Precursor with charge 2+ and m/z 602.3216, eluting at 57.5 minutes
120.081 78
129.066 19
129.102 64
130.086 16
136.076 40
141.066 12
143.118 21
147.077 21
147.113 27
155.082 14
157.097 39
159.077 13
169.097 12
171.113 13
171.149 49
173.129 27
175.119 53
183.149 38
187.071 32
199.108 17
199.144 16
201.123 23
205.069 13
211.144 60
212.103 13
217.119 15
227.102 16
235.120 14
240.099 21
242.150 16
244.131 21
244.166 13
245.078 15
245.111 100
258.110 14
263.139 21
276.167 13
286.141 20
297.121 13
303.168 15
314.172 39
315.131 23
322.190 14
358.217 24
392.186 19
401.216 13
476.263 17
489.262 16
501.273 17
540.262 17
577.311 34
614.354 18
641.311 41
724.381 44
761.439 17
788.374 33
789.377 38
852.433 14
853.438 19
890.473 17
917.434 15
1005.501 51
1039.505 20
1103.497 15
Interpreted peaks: imm. F 120.081 | a2 171.149 | y1 175.119 | b2 199.144 | b3 314.172 | y5 501.273 | y7 761.439 | y8 890.473 | y9 1005.501
First choice: VVDEFLAASPR
P(correct): 0.99
Precursor error: -0.7 ppm
Intensity explained: 21%
Cleavages seen: 5 of 10
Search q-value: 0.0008
Source protein: Synaptobrevin homolog YKT6 (YKT6, A0ABP0ASM1)
Position in protein: 99-109
Measured neutral mass: 1202.629 Da
Order taken from the database: F5-L6, A7-P10
Probable co-eluting peptide: VGEQFTAM(+15.99)FR (2+, m/z 601.29): b2 157.097 | b3 286.141 | y2 322.190 | y4 540.262 | y5 641.311 | y6 788.374

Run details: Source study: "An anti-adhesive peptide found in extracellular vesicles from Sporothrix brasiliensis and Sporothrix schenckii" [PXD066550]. Biological source: Sporothrix sp. Extracellular vesicles were isolated from two sporotrichosis agents, Sporothrix brasiliensis and Sporothrix schenckii, grown on solid medium, and their protein cargo was characterised by label-free proteomics to find shared and species-specific components. Three biological replicates per species were run, mostly in technical duplicate. Digestion protease: trypsin. MS/MS on Orbitrap Exploris 480, fragmentation by HCD.